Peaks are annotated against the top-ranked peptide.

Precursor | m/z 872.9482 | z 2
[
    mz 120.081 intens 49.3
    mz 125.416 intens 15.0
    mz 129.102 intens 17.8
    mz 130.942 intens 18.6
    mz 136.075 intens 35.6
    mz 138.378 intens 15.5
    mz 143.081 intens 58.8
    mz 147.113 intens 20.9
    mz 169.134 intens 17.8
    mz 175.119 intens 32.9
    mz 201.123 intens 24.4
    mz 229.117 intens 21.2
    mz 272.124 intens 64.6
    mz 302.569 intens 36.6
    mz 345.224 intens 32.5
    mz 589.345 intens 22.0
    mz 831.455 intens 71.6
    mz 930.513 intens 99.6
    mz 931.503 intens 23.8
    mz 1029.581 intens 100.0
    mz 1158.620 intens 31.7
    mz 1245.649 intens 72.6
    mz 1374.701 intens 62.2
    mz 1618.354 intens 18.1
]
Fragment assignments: 175.119 -> y1+, 345.224 -> y3+, 589.345 -> y5+, 831.455 -> y7+, 930.513 -> y8+, 1029.581 -> y9+, 1158.620 -> y10+, 1245.649 -> y11+, 1374.701 -> y12+, 143.081 -> b2+, 272.124 -> b3+, 201.123 -> internal EV-CO, 229.117 -> internal EV
Best match: AAEVESEVVNQLMGLR
Estimated probability: 0.99
Modified residues: none
Molecular formula: C73H125N21O26S
Calculated mass: 1743.8825 Da
Precursor mass error: -0.4 ppm
Intensity explained: 72%
Bonds covered: 11 of 15
Source protein: PH domain-containing protein (ASPBRDRAFT_53404, A0A1L9UNP8)
Protein positions: 244-259
Measured neutral mass: 1743.882 Da
Order not fixed by the main ion series: N10-Q11, L12-M13, G14-L15

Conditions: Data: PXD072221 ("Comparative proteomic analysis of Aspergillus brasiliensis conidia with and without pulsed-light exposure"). The sample under study is from Aspergillus brasiliensis CBS 101740. Sample conditions: strain: CBS 101740; material: conidia; treatment: untreated control; dose: 0 J/cm2. Proteolysis: trypsin. Mass spectrometer: Q Exactive HF.